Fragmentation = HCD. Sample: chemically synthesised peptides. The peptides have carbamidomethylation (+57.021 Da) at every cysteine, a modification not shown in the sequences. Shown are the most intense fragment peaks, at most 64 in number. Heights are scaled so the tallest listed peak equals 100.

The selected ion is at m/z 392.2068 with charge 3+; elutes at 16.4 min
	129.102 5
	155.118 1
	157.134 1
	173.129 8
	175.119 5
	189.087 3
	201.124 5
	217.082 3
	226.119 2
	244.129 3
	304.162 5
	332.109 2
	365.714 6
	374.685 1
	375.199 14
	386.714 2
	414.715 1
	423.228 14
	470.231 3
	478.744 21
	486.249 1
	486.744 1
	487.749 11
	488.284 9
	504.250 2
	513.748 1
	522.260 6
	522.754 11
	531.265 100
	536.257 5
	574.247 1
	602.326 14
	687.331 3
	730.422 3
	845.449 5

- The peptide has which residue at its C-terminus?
  It is arginine (R).

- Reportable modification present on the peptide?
  No, none to report.

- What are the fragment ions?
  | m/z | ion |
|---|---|
| 175.119 | y1 |
| 304.162 | y2 |
| 375.199 | y3 |
| 488.284 | y4 |
| 602.326 | y5 |
| 730.422 | y6 |
| 365.714 | y6++ |
| 845.449 | y7 |
| 423.228 | y7++ |
| 487.749 | y8++ |
| 531.265 | y9++ |
| 201.124 | b2 |
| 687.331 | b6 |
| 414.715 | y7-NH3++ |
| 478.744 | y8-H2O++ |
| 522.260 | y9-H2O++ |
| 522.754 | y9-NH3++ |
| 173.129 | a2 |
| 189.087 | internal-SE-CO |
| 217.082 | internal-SE |
| 244.129 | internal-DK |
| 332.109 | internal-SED |

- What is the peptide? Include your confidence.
  LSEDKNLAER
ID confidence: 99%
Other candidates: none

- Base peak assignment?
  That peak, m/z 531.265, is y9++: the last 9 residues (SEDKNLAER), charge 2+.

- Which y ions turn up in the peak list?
  y1, y2, y3, y4, y5, y6, y7, y8 and y9.

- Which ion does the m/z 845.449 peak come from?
  Ion y7 is the peak at m/z 845.449: the last 7 residues (DKNLAER), charge 1+.